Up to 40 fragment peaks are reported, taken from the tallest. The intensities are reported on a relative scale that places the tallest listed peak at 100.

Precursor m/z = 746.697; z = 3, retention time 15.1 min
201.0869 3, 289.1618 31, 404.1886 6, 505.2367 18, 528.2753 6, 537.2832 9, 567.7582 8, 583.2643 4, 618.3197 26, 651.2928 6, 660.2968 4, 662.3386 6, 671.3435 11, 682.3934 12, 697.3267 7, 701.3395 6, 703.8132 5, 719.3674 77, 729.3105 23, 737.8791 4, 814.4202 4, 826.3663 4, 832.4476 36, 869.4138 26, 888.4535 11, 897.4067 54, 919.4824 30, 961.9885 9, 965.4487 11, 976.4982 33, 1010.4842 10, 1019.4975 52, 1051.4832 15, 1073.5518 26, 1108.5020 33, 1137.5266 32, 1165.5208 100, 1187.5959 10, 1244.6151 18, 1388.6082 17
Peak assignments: b12+ (1165.5208); y6+ (719.3674); b8+ (897.4067); y20++ (1019.4975); y7+ (832.4476); y9+ (976.4982); b11+ (1108.5020); a12+ (1137.5266); y2+ (289.1618); y8+ (919.4824); y5+ (618.3197); y10+ (1073.5518); a8+ (869.4138); b6+ (729.3105); y4+ (505.2367); y13+ (1244.6151); b15-H2O+ (1388.6082); b10+ (1051.4832); y18-H2O++ (888.4535); y14++ (671.3435); y20-H2O++ (1010.4842); y12+ (1187.5959); y19++ (961.9885); y10++ (537.2832); y3+ (404.1886); y10-H2O++ (528.2753); y14-H2O++ (662.3386); b14-H2O++ (651.2928); b15++ (703.8132); b14++ (660.2968); b12++ (583.2643); b7+ (826.3663); b2+ (201.0869)
Top hit: AEDEQRPAPGGGPGSLTLTDNR (prob. 99%)
Modified residues: none; Molecular formula: C91H148N30O36; Matched intensity: 94%; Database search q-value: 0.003; Protein match: Citrate synthase (PPAR00522_LOCUS16963, A0A7S0VEM7); Peptide ends: one end was not made by the enzyme; Order taken from the database: A1-E2, E4-R6, N21-R22

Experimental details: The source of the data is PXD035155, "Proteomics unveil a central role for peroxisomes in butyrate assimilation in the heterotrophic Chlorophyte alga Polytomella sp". Material from Polytomella sp. SAG 198.80 was analysed. Conditions of this sample: strain: SAG 198.80; material: cells; medium: HBP medium with butyrate (1 gC/L); time: exponential growth phase. Enzymatic digestion was performed using trypsin. Recorded on Q Exactive HF.